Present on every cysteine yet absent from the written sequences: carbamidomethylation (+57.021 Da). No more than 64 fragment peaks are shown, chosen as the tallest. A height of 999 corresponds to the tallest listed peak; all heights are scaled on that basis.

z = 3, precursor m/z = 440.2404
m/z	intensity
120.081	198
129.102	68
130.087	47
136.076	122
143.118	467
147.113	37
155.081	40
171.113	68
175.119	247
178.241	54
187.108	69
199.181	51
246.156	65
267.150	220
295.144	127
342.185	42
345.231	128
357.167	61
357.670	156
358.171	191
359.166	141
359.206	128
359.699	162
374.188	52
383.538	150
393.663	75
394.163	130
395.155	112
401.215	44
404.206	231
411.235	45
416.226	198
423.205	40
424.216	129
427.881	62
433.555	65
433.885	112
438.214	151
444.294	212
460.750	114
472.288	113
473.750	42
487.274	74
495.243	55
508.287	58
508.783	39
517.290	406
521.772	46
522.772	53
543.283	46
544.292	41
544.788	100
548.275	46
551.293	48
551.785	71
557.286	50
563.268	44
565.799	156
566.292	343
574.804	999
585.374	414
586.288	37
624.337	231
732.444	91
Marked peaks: 175.12 y1; 246.16 y2; 444.29 y4; 404.21 y7++; 460.75 y8++; 517.29 y9++; 574.80 y10++; 383.54 y10+++; 624.34 y11++; 171.11 b2; 508.29 y9-H2O++; 565.80 y10-H2O++; 566.29 y10-NH3++; 143.12 a2
Top hit: AVDIIPVEVVAR and a calcium ion in place of two protons (+37.947 Da), position not fixed by the fragments
Certainty: 90%
Other possibilities: nothing close

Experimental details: The biological source of the sample is Moorella thermoacetica ATCC 39073. Conditions of this sample: strain: ATCC 39073. Enzymatic digestion was performed using trypsin. Instrument: Orbitrap Fusion Lumos (fragmentation by HCD).